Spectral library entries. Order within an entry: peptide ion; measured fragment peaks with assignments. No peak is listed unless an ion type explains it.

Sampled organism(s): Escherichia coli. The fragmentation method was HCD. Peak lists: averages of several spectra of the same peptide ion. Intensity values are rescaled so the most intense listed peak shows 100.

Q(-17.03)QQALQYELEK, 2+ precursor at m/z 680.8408
101.071;27 "immonium Q", 102.055;5 "immonium E", 129.102;15 "y1-H2O", 130.087;8 "y1-NH3", 136.076;12 "immonium Y", 147.113;18 "y1"
157.134;5 "internal AL-CO", 172.108;3 "internal QA-CO", 185.129;7 "internal AL", 200.103;6 "internal QA", 212.103;9 "a2", 222.087;7 "b2-H2O"
223.071;3 "b2-NH3", 240.098;39 "b2", 242.150;9 "internal LQ", 257.124;8 "internal QQ", 258.145;9 "y2-H2O", 276.155;11 "y2"
292.129;5 "internal QY", 293.113;7 "internal YE", 340.161;4 "a3", 351.130;15 "b3-NH3", 368.157;100 "b3", 389.240;18 "y3"
406.197;4 "internal YEL", 411.199;3 "a4", 421.173;6 "internal QYE", 422.167;8 "b4-NH3", 439.194;54 "b4", 500.273;4 "y4-H2O"
518.284;12 "y4", 535.247;4 "b5-NH3", 663.306;4 "b6-NH3", 791.392;9 "y6-H2O", 792.379;18 "y6-NH3", 809.404;27 "y6"
922.489;29 "y7", 993.526;18 "y8", 1104.558;3 "y9-NH3", 1121.583;3 "y9"
Match confidence: 0.99

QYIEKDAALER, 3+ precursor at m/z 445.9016
101.071;19 "a1", 102.055;17 "immonium E", 115.087;18 "internal AA-CO", 136.076;82 "immonium Y", 143.082;12 "internal AA", 157.134;37 "internal AL-CO"
158.092;12 "y1-NH3", 159.077;14 "internal DA-CO", 175.119;100 "y1", 185.129;13 "internal AL", 187.071;12 "internal DA", 240.134;45 "internal EK-H2O"
258.145;11 "internal EK", 264.134;19 "a2", 274.119;51 "b2-H2O", 304.161;50 "y2", 355.161;11 "internal EKD-H2O", 373.172;13 "internal EKD"
380.187;32 "b6-H2O^2", 387.203;23 "b3-H2O", 401.725;25 "y7^2", 415.706;12 "b7-H2O^2", 417.246;97 "y3", 439.898;25 "prec-H2O^3"
457.241;27 "y8-H2O^2", 466.245;12 "y8^2", 488.283;88 "y4", 516.245;23 "b4-H2O", 522.788;12 "y9^2", 559.320;85 "y5"
674.346;98 "y6", 760.353;27 "b6-NH3", 802.442;26 "y7", 831.388;11 "b7-NH3", 931.483;20 "y8"
Match confidence: 0.99

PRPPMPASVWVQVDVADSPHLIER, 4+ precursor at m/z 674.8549
187.108;28 "internal SV", 238.119;13 "internal PAS-H2O", 254.161;22 "b2", 256.130;9 "internal PAS", 304.162;18 "y2", 314.171;10 "internal VDV"
327.203;8 "internal VQV", 334.198;13 "y5^2", 338.684;7 "b6^2", 343.161;15 "internal QVD", 374.202;13 "b7^2", 382.725;13 "y6^2"
408.713;33 "b8-H2O^2", 414.213;16 "internal WVQ", 417.246;24 "y3", 417.719;23 "b8^2", 426.241;12 "y7^2", 458.248;22 "b9-H2O^2"
467.254;17 "b9^2", 483.754;10 "y8^2", 519.273;30 "y9^2", 530.330;18 "y4", 551.309;12 "a5", 560.290;36 "b10^2"
568.807;22 "y10^2", 579.308;47 "b5", 609.827;17 "b11^2", 626.320;33 "y11^2", 730.878;28 "y13-H2O^2", 731.375;49 "y13-NH3^2"
739.883;16 "y13^2", 747.394;26 "b7", 764.443;62 "y6", 789.419;16 "y14^2", 816.419;52 "b8-H2O", 834.431;32 "b8"
851.474;73 "y7", 905.504;60 "a9", 933.499;100 "b9", 966.500;60 "y8", 1037.538;81 "y9", 1091.584;28 "a10"
1119.580;37 "b10", 1136.606;25 "y10", 1251.634;52 "y11", 1350.702;24 "y12"
Match confidence: 0.99

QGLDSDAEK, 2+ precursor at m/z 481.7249
84.045;19 "immonium E-H2O", 84.081;29 "immonium K-NH3", 86.097;100 "immonium L/I", 101.071;18 "a1", 102.055;15 "immonium E", 129.102;40 "y1-H2O"
130.086;22 "y1-NH3", 147.113;42 "y1", 158.092;4 "a2", 168.077;10 "b2-H2O", 169.061;9 "b2-NH3", 186.087;8 "b2"
201.087;3 "internal AE", 201.124;3 "internal LD-CO", 229.118;4 "internal LD", 258.145;11 "y2-H2O", 276.156;9 "y2", 281.161;3 "b3-H2O"
282.145;10 "b3-NH3", 299.172;3 "b3", 347.193;18 "y3", 389.131;3 "internal DSDA", 396.188;8 "b4-H2O", 397.171;5 "b4-NH3"
462.220;9 "y4", 472.719;62 "prec-H2O^2", 549.252;31 "y5", 598.247;14 "b6-H2O", 646.267;11 "y6-H2O", 664.278;41 "y6"
669.283;8 "b7-H2O", 777.362;8 "y7", 798.326;8 "b8-H2O", 834.383;8 "y8"
Match confidence: 0.99